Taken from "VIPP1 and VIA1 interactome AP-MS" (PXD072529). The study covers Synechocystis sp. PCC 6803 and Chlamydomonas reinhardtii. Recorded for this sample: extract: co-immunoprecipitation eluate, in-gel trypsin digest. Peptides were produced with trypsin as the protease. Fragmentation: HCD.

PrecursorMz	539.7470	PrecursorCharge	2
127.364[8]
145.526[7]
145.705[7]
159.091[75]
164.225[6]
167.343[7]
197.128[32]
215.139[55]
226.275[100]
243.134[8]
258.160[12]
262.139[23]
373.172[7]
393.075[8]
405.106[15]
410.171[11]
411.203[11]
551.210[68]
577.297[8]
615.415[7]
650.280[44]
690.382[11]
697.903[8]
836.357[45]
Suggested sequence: EIWVC[+57.0215]EDK (confidence 99%)
PTMs: carbamidomethylation on C5; Calculated mass: 1077.4801 Da; Share of listed intensity explained: 62%; Cleavages seen: 4 of 7; Protein match: ABC transporter domain-containing protein (CHLRE_11g467781v5, A0A2K3D802); Neutral mass: 1077.479 Da
Annotation: 159.091 imm(W), 215.139 a2, 243.134 b2, 262.139 y2, 373.172 y3-H2O, 405.106 int. C[+57.0215]ED, 410.171 y6-NH3^2, 411.203 b3-H2O, 551.210 y4, 650.280 y5, 836.357 y6